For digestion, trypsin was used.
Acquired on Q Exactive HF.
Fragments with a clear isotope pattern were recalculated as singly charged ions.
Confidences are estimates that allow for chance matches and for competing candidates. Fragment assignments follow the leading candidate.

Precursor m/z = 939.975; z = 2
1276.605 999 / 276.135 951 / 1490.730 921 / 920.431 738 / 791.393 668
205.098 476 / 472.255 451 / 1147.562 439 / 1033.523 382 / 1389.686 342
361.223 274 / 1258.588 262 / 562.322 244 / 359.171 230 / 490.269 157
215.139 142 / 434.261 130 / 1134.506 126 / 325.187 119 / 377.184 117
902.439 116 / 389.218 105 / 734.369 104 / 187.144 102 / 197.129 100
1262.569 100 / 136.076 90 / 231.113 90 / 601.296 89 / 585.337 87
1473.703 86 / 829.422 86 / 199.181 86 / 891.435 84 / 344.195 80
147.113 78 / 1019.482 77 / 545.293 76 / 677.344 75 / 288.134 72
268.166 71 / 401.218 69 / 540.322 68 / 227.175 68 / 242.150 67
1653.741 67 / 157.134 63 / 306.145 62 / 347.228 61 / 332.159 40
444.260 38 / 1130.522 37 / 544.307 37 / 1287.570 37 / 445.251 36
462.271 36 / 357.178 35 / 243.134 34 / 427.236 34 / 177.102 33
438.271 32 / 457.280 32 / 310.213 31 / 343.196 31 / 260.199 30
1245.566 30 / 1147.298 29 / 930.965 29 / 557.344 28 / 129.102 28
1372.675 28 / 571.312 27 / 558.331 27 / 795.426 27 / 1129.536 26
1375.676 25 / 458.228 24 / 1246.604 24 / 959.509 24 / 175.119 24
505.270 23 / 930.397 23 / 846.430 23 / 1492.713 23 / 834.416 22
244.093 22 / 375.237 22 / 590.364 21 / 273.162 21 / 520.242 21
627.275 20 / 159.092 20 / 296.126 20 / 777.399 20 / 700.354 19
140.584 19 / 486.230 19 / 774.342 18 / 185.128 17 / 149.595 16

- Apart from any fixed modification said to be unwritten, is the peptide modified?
  None to report.

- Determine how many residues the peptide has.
  A total of 18 residues.

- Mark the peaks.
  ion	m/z
y1 +K	147.113
y2 +L	260.199
y3 +S	347.228
y4 +S	434.261
y5 +Q	562.322
y6 +D	677.344
y7 +G	734.369
y8 +G	791.393
y9 +E	920.431
y10 +L	1033.523
y11 +N	1147.562
y12 +E	1276.605
y13 +I	1389.686
y14 +T	1490.730
b2 +FG	205.098
b3 +A	276.135
b4 +I	389.218
b5 +T	490.269
b8 +IEN	846.430
b9 +L	959.509
y1-H2O	129.102
y5-H2O	544.307
y5-NH3	545.293
y9-H2O	902.439
y11-H2O	1129.536
y11-NH3	1130.522
y12-H2O	1258.588
y13-NH3	1372.675
y14-NH3	1473.703
b5-H2O	472.255
b6-H2O	585.337
b8-NH3	829.422
a2	177.102
a4	361.223
a5	462.271
precursor-H2O++	930.965
internal AI-CO	157.134
internal AI	185.128
internal IT-CO	187.144
internal IT-H2O	197.129
internal IT	215.139
internal GAI	242.150
internal IE	243.134
internal EN	244.093
internal GAIT	343.196
internal IEN	357.178
internal TIEN	458.228

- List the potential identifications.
  * FGAITIENLEGGDQSSLK | very high, 99%

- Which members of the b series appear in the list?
  b2, b3, b4, b5, b8 and b9.

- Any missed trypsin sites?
  There are none.